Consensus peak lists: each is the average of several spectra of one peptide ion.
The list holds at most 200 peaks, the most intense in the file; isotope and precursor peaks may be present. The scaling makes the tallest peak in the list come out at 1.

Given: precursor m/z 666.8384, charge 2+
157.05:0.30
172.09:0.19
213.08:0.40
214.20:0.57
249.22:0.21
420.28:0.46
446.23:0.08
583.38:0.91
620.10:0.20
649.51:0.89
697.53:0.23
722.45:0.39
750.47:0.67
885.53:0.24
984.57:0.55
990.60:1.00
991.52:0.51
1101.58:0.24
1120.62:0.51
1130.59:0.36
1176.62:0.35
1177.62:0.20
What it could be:
1. GREFFLYASSR (confidence 98%)
Monoisotopic mass: 1331.6622 Da
Source protein: Polyamine oxidase 1 (MPAO1, O64411)
Residues: 343-353
Fragment matches: 157.05: y1-H2O, 214.20: b2, 420.28: y4, 583.38: y5, 750.47: b6, 885.53: a7, 984.57: b8, 990.60: y8, 991.52: y8 13C, 1101.58: y9-H2O

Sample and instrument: This sample is of Zea mays origin. For these spectra the fragmentation method was HCD. Fragment tolerance: 0.5 m/z.